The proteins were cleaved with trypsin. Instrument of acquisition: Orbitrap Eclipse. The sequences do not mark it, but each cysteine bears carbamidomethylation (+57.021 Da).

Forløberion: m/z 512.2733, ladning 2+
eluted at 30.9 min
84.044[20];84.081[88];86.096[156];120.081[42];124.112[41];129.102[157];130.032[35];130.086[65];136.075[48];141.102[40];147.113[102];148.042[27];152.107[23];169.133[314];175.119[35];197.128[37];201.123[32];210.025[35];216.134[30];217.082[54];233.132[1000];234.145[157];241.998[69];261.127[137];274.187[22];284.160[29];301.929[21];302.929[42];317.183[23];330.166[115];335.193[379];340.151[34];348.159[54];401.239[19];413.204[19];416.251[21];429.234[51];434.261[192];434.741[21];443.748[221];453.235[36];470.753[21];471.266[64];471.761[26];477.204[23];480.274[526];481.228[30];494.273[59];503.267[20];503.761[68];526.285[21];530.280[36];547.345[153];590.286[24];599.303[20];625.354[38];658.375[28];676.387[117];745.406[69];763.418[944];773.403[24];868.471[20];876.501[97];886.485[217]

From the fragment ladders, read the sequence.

Precursor m/z 512.2733 at 2+ works out to 1022.532 Da neutral mass.

y ions, from the C-terminus, starting at water plus a proton (19.018):
y1 147.113: +128.095 = K
y2 234.145: +87.032 = S
y3 335.193: +101.048 = T
y4 434.261: +99.068 = V
y5 547.345: +113.084 = L/I
y6 676.387: +129.042 = E
y7 763.418: +87.031 = S
y8 876.501: +113.083 = L/I
MH+ exceeds the last y ion by 147.04, corresponding to M(+15.99)

b ladder, read from the N-terminal end, beginning with a proton (1.007):
b2 261.127: +260.120 = a gap (could be L/I + M(+15.99), or P + Y, in either order)
b3 348.159: +87.032 = S
b4 477.204: +129.045 = E
b5 590.286: +113.082 = L/I

The assignment is M[Oxidation]ISELVTSK, and calculation gives its mass as 1022.532 Da. Note that the steps do not separate L from I.

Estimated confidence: almost certain, 99%
What each peak is: a2 (233.132), y7 (763.418), precursor-CH4SO++ (480.274), y3 (335.193), y4 (434.261), y1-H2O (129.102), y2 (234.145), L/I immonium (86.096), y5 (547.345), b2 (261.127), y6 (676.387), int(ISE) (330.166), y1 (147.113), y8 (876.501), K-NH3 immonium (84.081), y7-H2O (745.406), precursor-NH3++ (503.761), y1-NH3 (130.086), b3 (348.159), int(SE) (217.082), int(SELV) (429.234), b6-CH4SO (625.354), b2-CH4SO (197.128), int(IS) (201.123), y2-H2O (216.134), b3-CH4SO (284.160), y6-H2O (658.375), b5 (590.286), y3-H2O (317.183), b4 (477.204), b5-CH4SO (526.285), y4-H2O (416.251), E-H2O immonium (84.044), precursor-H2O++ (503.267), int(LVTS) (401.239), b4-CH4SO (413.204)